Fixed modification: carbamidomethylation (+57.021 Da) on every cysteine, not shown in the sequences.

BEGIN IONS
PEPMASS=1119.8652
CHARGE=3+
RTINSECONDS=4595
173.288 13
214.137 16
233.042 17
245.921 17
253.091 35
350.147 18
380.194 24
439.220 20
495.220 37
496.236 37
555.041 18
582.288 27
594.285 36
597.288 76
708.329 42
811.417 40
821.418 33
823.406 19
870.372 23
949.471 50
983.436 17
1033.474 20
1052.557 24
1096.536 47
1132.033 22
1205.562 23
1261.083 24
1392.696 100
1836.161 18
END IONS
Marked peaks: 439.220 y3, 496.236 y4, 597.288 y5, 811.417 y7, 1052.557 y9, 1392.696 y12, 380.194 b3, 495.220 b4, 594.285 b5, 708.329 b6, 821.418 b7, 949.471 b8, 1096.536 b9, 983.436 b17++, 253.091 internal HD, 582.288 internal PQDQI
Peptide call: LEHDVNIQFPDKDDGNQPQDQITITGYEK
Estimated confidence: 90%
Modifications: none
Elemental formula: C145H221N39O53
Theoretical neutral mass: 3356.5797 Da
Precursor error: -1.8 ppm
Source protein: Vigilin (HDLBP, Q00341)
Location: 1080-1108
Residues whose order the peaks leave open: L1-H3, P10-Q17, P18-D20, Q21-I22, T23-I24, Y27-K29

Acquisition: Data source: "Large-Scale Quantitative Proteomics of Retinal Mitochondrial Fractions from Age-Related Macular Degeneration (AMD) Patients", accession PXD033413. Species of origin: Homo sapiens. Recorded for this sample: material: retinal pigment epithelium, organelle-enriched fraction; clinical group: no AMD (Minnesota Grading System stage 1). The peptides result from digestion with trypsin. Spectra from Orbitrap Fusion Lumos.